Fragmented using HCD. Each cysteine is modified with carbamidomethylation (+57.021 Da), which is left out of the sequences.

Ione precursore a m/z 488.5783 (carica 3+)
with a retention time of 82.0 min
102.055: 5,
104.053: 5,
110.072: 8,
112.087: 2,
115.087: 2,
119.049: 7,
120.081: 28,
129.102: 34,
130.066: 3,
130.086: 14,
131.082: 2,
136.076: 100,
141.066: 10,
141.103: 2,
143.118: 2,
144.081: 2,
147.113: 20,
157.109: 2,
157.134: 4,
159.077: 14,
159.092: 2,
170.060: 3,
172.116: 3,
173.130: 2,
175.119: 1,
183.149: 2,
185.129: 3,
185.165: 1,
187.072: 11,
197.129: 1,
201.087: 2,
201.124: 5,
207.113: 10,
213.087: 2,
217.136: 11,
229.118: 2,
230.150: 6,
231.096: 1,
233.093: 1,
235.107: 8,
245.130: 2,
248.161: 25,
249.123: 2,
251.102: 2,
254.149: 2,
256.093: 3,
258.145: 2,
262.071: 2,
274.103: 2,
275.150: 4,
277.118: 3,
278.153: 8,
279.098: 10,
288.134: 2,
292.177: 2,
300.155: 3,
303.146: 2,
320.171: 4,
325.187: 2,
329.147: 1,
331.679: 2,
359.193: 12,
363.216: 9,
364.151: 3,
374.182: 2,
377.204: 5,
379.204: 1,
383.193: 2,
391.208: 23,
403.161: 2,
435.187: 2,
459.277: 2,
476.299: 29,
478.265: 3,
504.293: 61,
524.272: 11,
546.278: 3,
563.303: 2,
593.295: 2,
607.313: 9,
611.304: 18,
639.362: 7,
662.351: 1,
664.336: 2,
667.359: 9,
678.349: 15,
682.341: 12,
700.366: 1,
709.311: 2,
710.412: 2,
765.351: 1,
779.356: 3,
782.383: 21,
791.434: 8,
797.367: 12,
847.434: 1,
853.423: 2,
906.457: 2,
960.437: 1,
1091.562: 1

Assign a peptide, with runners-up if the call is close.
RYALYDASFETK
Estimated probability: 0.99
Other candidates: none close

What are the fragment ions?
136.076 [imm(Y)], 504.293 [b4], 129.102 [y1-H2O], 476.299 [a4], 120.081 [imm(F)], 248.161 [y2], 391.208 [b3], 782.383 [b6], 147.113 [y1], 611.304 [y5], 159.077 [int(AS)], 130.086 [y1-NH3], 359.193 [y3-H2O], 682.341 [y6], 797.367 [y7], 524.272 [y4], 187.072 [int(DA)], 279.098 [int(YD)], 141.066 [int(AS-H2O)], 207.113 [int(YA-CO)], 667.359 [b5], 363.216 [a3], 235.107 [int(YA)], 639.362 [a5], 230.150 [y2-H2O], 377.204 [y3], 102.055 [imm(E)], 157.134 [int(AL-CO)], 320.171 [b2], 277.118 [int(FE)], 185.129 [int(AL)], 779.356 [y7-H2O], 364.151 [int(SFE)], 256.093 [int(DAS-H2O)], 251.102 [int(YD-CO)], 664.336 [y6-H2O], 213.087 [int(ET-H2O)], 249.123 [int(FE-CO)], 274.103 [int(DAS)], 853.423 [b7], 593.295 [y5-H2O], 131.082 [int(AS-CO)], 112.087 [imm(R-NH3)], 374.182 [b3-NH3], 292.177 [a2], 303.146 [b2-NH3], 435.187 [int(ASFE)], 765.351 [b6-NH3], 231.096 [int(ET)], 960.437 [y8]

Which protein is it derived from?
Destrin (DSTN, P60981), residues 81 to 92.

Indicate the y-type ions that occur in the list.
y1, y2, y3, y4, y5, y6, y7 and y8.

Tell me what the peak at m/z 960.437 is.
The m/z 960.437 peak is y8, meaning the last 8 residues (YDASFETK), charge 1+.